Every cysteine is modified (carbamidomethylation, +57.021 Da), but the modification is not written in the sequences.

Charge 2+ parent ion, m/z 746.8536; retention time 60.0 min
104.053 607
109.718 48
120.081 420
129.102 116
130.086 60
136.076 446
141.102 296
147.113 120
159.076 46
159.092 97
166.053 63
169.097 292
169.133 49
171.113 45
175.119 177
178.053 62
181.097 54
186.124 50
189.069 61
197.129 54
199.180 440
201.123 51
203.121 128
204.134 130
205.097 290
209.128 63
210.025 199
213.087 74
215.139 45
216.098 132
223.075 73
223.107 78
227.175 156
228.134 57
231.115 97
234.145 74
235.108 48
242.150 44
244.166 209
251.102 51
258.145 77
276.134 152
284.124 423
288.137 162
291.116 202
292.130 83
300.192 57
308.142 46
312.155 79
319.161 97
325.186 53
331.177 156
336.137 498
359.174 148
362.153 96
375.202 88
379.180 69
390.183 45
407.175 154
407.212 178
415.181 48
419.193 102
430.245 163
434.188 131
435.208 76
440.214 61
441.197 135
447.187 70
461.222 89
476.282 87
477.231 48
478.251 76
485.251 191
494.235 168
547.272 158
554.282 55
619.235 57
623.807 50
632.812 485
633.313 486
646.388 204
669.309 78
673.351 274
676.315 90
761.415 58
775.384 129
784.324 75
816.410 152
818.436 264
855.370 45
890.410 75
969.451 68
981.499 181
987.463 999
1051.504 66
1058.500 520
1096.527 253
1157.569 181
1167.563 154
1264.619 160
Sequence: FGMVAPDVEIDDGK (0.99)
PTMs: none | Mass error: +0.7 ppm | Explained intensity: 41% | Cleavages seen: 12 of 13 | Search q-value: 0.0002 | Organism: Porites lobata
Assigned peaks: 987.463 = y9; 104.053 = immonium M; 1058.500 = y10; 336.137 = b3; 284.124 = internal APD; 120.081 = immonium F; 205.097 = b2; 1157.569 = y11; 407.212 = a4; 494.235 = y9^2+; 288.137 = internal GMV; 547.272 = y5; 359.174 = internal GMVA; 441.197 = internal PDVE; 434.188 = y4; 204.134 = y2; 775.384 = y7; 147.113 = y1; 129.102 = y1-H2O; 319.161 = y3; 676.315 = y6; 312.155 = internal PDV; 669.309 = internal PDVEID; 435.208 = b4; 890.410 = y8; 969.451 = y9-H2O; 130.086 = y1-NH3; 554.282 = internal PDVEI; 186.124 = y2-H2O; 308.142 = a3
Likely also present: LIPADYGDGISTLR, charge 2, m/z 745.90; its peaks: 175.119 = y1; 227.175 = b2; 476.282 = y4; 646.388 = y6; 673.351 = b6; 761.415 = y7; 818.436 = y8; 981.499 = y9; 1096.527 = y10; 1167.563 = y11; 1264.619 = y12

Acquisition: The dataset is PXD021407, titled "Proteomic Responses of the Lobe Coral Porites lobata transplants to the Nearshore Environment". The biological material was derived from Porites lobata. Experimental condition: material: coral fragment; extract: host S9 post-mitochondrial protein fraction, tryptic digest. The digesting enzyme was trypsin. Instrument used: Q Exactive. Fragmentation used: HCD.